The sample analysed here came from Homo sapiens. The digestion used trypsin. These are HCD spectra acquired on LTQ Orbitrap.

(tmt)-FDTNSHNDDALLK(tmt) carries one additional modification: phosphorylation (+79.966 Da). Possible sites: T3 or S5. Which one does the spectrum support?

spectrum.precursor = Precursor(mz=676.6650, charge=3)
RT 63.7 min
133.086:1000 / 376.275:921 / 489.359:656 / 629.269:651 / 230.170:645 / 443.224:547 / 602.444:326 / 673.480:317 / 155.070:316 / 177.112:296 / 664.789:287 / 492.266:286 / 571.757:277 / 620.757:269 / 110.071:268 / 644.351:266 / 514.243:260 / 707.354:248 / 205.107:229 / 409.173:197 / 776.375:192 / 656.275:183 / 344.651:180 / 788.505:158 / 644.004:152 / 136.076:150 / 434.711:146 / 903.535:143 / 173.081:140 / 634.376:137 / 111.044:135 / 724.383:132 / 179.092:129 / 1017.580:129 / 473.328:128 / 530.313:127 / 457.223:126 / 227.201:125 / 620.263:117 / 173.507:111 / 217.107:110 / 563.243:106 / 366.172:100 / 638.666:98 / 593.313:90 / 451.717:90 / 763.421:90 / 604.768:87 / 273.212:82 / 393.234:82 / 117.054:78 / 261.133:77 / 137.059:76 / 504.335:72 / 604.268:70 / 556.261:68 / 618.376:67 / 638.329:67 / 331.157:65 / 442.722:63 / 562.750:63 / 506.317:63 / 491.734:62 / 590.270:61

The modification resides on S5; written in full, (tmt)-FDTNS(ph)HNDDALLK(tmt). On the basis of b3 at 593.313 and b4 at 707.354, the site that fits is S5, not T3.

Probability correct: 99%
Peak labels: y1 = 376.275, y2 = 489.359, y3 = 602.444, y4 = 673.480, y5 = 788.505, y6 = 903.535, y7 = 1017.580, b2 = 492.266, b3 = 593.313, b4 = 707.354, b5-H3PO4 = 776.375, b6-H3PO4++ = 457.223, b7-H3PO4++ = 514.243, b8-H3PO4++ = 571.757, b9-H3PO4++ = 629.269, b10-H3PO4++ = 664.789, prec-H3PO4+++ = 644.004, imm(H) = 110.071, whole tag = 230.170